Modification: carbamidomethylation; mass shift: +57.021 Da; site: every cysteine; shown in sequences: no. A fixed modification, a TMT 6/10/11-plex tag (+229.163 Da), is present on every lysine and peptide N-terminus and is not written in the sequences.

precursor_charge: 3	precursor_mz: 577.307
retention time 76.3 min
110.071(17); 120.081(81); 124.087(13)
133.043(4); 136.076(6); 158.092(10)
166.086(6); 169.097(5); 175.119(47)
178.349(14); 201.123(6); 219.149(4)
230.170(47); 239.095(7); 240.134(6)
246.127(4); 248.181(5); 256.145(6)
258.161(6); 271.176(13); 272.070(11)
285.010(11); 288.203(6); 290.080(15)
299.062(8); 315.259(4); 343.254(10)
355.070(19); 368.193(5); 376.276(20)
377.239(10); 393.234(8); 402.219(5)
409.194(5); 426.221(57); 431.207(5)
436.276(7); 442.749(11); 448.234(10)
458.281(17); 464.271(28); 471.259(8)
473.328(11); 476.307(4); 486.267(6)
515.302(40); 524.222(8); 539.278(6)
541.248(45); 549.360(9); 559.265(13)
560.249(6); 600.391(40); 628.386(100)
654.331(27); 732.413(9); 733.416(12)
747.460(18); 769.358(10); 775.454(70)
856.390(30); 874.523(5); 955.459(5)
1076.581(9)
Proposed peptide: LDGLFVSDLN[+0.9840]GGHR, probability 0.99
Modifications: deamidation on N10 | Calculated mass: 1728.8998 Da | Cleavages seen: 11 of 13 | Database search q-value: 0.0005 | Protein's organism: Homo sapiens | Precursor neutral mass: 1728.899 Da
Peak identities: 110.071 = imm. H, 120.081 = imm. F, 158.092 = y1-NH3, 175.119 = y1, 230.170 = intact tag, 315.259 = a1, 343.254 = b1, 409.194 = y4-NH3, 426.221 = y4, 458.281 = b2, 515.302 = b3, 524.222 = y5-NH3, 541.248 = y5, 600.391 = a4, 628.386 = b4, 654.331 = y6, 747.460 = a5, 769.358 = y7, 775.454 = b5, 856.390 = y8, 874.523 = b6, 955.459 = y9, 1076.581 = b8

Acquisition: Species in the dataset: Homo sapiens and Mus musculus. The sample: material: patient-derived xenograft tumor; clinical group: ER-positive breast cancer; fraction: 05. Peptides were produced with trypsin as the protease. These are HCD spectra acquired on LTQ Orbitrap.